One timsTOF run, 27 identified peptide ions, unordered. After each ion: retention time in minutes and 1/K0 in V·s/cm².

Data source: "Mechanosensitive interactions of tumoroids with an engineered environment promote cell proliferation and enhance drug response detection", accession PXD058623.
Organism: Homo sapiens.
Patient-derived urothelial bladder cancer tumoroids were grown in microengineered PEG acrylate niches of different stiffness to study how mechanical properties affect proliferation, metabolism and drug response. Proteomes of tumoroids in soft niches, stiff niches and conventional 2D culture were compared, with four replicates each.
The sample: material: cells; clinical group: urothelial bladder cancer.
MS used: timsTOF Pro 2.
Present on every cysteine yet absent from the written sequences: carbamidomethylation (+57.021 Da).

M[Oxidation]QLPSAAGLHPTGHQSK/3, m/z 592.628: 12.0 min, 1/K0 0.887
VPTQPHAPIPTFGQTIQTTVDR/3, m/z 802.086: 30.8 min, 1/K0 0.935
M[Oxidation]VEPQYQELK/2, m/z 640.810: 16.0 min, 1/K0 0.908
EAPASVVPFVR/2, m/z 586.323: 30.3 min, 1/K0 0.845
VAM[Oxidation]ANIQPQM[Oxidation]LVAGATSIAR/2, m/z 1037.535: 32.6 min, 1/K0 1.172
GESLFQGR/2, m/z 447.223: 17.2 min, 1/K0 0.775
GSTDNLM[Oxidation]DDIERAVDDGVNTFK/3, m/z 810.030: 40.2 min, 1/K0 0.870
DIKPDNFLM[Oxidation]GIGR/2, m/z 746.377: 32.3 min, 1/K0 0.976
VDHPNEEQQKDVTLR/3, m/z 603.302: 8.9 min, 1/K0 0.839
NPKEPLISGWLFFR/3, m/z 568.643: 41.0 min, 1/K0 0.794
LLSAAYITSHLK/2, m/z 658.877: 30.6 min, 1/K0 1.010
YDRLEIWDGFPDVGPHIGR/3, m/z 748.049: 35.9 min, 1/K0 0.976
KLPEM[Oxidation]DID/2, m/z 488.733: 13.7 min, 1/K0 0.776
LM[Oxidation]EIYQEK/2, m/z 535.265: 14.0 min, 1/K0 0.834
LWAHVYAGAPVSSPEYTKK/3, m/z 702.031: 21.7 min, 1/K0 0.974
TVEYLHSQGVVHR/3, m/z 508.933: 12.1 min, 1/K0 0.760
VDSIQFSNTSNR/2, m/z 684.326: 16.7 min, 1/K0 0.930
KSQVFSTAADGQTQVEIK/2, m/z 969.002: 18.5 min, 1/K0 1.119
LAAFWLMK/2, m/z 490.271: 38.1 min, 1/K0 0.796
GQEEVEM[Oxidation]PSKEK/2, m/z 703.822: 5.8 min, 1/K0 0.942
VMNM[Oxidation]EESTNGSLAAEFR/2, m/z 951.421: 24.7 min, 1/K0 1.083
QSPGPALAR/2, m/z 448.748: 10.5 min, 1/K0 0.760
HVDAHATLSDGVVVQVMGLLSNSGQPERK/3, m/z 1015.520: 39.3 min, 1/K0 1.189
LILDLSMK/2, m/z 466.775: 33.7 min, 1/K0 0.793
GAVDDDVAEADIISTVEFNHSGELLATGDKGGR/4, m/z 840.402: 36.4 min, 1/K0 1.046
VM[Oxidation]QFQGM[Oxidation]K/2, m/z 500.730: 8.0 min, 1/K0 0.783
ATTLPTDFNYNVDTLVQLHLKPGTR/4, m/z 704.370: 36.2 min, 1/K0 0.879